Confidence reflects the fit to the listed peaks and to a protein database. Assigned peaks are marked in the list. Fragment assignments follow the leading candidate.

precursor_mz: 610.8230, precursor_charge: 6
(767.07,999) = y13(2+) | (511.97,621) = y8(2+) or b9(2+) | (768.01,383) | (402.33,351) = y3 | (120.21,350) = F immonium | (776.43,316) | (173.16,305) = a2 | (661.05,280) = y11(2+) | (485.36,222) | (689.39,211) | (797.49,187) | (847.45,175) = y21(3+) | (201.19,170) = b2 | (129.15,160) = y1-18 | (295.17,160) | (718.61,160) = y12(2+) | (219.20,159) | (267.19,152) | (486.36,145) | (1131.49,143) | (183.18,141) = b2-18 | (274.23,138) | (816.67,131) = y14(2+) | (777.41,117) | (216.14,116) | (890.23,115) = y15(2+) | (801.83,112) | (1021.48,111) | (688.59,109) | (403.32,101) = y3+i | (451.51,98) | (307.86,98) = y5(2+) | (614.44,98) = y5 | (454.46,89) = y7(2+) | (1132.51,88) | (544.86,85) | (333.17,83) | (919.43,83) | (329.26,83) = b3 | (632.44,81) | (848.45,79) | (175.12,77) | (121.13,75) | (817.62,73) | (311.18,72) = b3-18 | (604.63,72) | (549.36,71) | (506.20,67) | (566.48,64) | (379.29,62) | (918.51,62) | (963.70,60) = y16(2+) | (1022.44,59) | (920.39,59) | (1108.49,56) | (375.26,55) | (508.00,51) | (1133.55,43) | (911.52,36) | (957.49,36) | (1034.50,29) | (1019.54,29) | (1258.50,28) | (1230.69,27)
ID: LSQYLDSSQVKPLFQFFVPDALNDRHPDVRK
Confidence in the match: 99%
Mods: none; Theoretical neutral mass: 3658.8896 Da; Neutral mass: 3658.894 Da; Residues the ladder does not order: L1-S2, Y4-V10, K11-Q15, A21-D24, R25-H26, P27-D28, V29-K31

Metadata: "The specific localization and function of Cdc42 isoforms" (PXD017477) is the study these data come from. Material from Homo sapiens was analysed. Protein digestion was performed with trypsin. Mass spectrometer Orbitrap Fusion, fragmentation HCD. Fragment masses are of low resolution, good to about 0.5 m/z.